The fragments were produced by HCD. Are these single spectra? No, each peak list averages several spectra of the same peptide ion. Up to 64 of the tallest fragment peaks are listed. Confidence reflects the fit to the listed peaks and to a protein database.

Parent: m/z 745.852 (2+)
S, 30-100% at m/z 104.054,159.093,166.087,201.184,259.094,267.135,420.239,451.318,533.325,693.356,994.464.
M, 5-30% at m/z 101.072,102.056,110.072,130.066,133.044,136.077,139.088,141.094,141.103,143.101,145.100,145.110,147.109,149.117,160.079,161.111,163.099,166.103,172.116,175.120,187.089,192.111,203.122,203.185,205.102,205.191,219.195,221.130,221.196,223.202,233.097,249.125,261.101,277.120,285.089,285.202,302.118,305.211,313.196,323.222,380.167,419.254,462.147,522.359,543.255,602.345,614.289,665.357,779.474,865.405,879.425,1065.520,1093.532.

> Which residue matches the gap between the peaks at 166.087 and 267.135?
The gap amounts to 101.048; the matching residue is threonine (T) at residue mass 101.048.

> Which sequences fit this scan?
(+304.21)-DLC(+57.02)WDVMTF
Reliability: 99%

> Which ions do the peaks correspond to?
| m/z | ion |
|---|---|
| 104.054 | imm(M) |
| 133.044 | imm(C(cam)) |
| 159.093 | imm(W) |
| 166.087 | y1 |
| 249.125 | y2-H2O |
| 267.135 | y2 |
| 305.211 | cleaved tag |
| 380.167 | y3-H2O |
| 420.239 | b1 |
| 462.147 | internal-C(+57.02)WD |
| 533.325 | b2 |
| 665.357 | a3 |
| 693.356 | b3 |
| 994.464 | b5 |
| 1093.532 | b6 |

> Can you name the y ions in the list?
y1 and y2.

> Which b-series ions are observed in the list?
b1, b2, b3, b5 and b6.